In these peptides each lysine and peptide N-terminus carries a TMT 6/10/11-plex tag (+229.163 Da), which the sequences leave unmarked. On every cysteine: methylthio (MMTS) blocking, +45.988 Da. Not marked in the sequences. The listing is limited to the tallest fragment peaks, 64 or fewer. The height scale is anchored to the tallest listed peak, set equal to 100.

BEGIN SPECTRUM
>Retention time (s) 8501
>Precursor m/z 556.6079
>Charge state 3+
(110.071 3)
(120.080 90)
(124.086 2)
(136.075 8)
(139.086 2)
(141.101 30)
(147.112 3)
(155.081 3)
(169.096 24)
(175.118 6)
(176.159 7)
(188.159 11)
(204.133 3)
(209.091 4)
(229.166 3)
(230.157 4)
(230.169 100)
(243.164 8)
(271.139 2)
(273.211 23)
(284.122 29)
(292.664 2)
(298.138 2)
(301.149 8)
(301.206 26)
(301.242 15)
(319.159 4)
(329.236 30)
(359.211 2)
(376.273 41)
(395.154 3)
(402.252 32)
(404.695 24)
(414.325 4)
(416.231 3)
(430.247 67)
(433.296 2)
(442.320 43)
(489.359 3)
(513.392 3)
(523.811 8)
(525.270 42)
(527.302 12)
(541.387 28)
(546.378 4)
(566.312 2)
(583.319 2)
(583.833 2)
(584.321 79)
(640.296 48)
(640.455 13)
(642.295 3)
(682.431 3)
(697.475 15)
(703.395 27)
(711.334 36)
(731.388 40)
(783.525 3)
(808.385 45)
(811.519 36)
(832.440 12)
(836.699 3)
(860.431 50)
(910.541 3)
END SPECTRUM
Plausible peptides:
* AEPGFEPADCK	firm
Modifications: only the fixed ones
Molecular formula: C67[13C]8H116N14[15N]2O22S2
Monoisotopic mass: 1666.8101 Da
Mass error: -4.9 ppm
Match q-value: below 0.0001
Precursor neutral mass: 1666.802 Da
Order not shown by the fragments: none
Fragment ions: 120.080 imm(F) | 141.101 internal-PA-CO | 155.081 internal-PG | 169.096 internal-PA | 230.169 whole tag | 273.211 a_1 | 284.122 internal-EPG | 298.138 internal-EPA | 301.206 b_1 | 376.273 y_1 | 402.252 a_2 | 404.695 y_5(2+) | 430.247 b_2 | 525.270 y_2 | 527.302 b_3 | 566.312 b_4-H2O | 584.321 b_4 | 640.296 y_3 | 703.395 a_5 | 711.334 y_4 | 731.388 b_5 | 808.385 y_5 | 832.440 a_6 | 860.431 b_6

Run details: Species in the dataset: Mus musculus and Rattus norvegicus. Enzyme: trypsin. Instrument for these spectra: Q Exactive HF.